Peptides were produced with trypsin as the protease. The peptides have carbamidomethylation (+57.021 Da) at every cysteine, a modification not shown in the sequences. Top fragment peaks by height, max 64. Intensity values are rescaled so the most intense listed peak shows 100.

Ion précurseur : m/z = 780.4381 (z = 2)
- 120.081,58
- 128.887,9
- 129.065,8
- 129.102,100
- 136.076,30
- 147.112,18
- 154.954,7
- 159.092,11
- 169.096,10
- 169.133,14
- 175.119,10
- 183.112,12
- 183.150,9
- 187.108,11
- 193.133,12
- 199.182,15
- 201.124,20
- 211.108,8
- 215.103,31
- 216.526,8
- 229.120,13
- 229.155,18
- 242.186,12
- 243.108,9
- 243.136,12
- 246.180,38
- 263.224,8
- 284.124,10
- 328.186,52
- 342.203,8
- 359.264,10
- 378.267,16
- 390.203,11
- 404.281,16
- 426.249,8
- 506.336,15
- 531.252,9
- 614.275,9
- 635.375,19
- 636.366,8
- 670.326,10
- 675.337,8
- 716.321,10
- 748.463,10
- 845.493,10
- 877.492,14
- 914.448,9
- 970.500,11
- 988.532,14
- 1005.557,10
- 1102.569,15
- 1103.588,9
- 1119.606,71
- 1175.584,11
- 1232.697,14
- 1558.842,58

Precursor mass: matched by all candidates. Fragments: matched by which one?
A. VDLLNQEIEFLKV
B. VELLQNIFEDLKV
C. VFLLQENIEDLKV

Choice A (VDLLNQEIEFLKV).

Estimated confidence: 0.99
Ions assigned:
- 120.081: F immonium
- 187.108: a2
- 215.103: b2
- 229.155: y2-NH3
- 242.186: int. LK
- 243.108: int. NQ
- 246.180: y2
- 328.186: b3
- 342.203: int. DLL
- 359.264: y3
- 390.203: int. IEF
- 506.336: y4
- 635.375: y5
- 748.463: y6
- 877.492: y7
- 988.532: y8-NH3
- 1005.557: y8
- 1102.569: y9-NH3
- 1119.606: y9
- 1232.697: y10